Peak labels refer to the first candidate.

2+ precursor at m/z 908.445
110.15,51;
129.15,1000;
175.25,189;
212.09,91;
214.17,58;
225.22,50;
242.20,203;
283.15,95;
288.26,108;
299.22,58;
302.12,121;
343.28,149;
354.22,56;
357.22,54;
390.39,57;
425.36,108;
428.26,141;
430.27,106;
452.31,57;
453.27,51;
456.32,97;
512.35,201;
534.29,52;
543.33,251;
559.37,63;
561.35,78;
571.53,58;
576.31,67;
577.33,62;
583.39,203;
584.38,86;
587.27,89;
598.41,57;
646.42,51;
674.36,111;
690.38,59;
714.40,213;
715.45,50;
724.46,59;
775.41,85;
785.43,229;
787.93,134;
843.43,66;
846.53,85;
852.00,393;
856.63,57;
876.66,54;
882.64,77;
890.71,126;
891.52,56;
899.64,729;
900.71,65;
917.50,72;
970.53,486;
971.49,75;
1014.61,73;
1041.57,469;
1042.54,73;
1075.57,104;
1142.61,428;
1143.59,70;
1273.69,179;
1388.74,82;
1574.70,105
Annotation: 175.25 y(1)+, 288.26 y(2)+, 425.36 y(3)+, 512.35 y(4)+, 583.39 y(5)+, 714.40 y(6)+, 785.43 y(7)+, 970.53 y(9)+, 1041.57 y(10)+, 1142.61 y(11)+, 1273.69 y(12)+, 1388.74 y(13)+, 1574.70 y(15)+, 787.93 y(15)++, 852.00 y(16)++, 242.20 b(2)+, 299.22 b(3)+, 428.26 b(4)+, 543.33 b(5)+, 674.36 b(6)+, 775.41 b(7)+, 846.53 b(8)+, 917.50 b(9)+, 225.22 b(2)-NH3+, 1014.61 b(10)-NH3+, 214.17 a(2)+, 646.42 a(6)+, 110.15 H immonium, 584.38 y(5)+ isotope, 715.45 y(6)+ isotope, 971.49 y(9)+ isotope, 1042.54 y(10)+ isotope, 1143.59 y(11)+ isotope
Plausible peptides:
- LKGEDMTAANAMASHLR (confidence 0.99)
Molecular formula: C74H126N24O25S2
Monoisotopic mass: 1814.8767 Da
Explained intensity: 57%
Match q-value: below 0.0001
Precursor neutral mass: 1814.875 Da

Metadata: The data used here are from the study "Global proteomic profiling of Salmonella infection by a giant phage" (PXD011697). The origin of the sample is Salmonella phage SPN3US. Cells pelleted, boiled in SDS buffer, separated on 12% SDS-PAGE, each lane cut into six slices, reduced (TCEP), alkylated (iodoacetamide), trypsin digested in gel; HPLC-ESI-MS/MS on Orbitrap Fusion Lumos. Conditions of this sample: material: cells; medium: M9CA medium with glucose. Proteins were digested with trypsin. The instrument was Orbitrap Fusion Lumos. The fragment scans are low resolution (about ±0.5 m/z).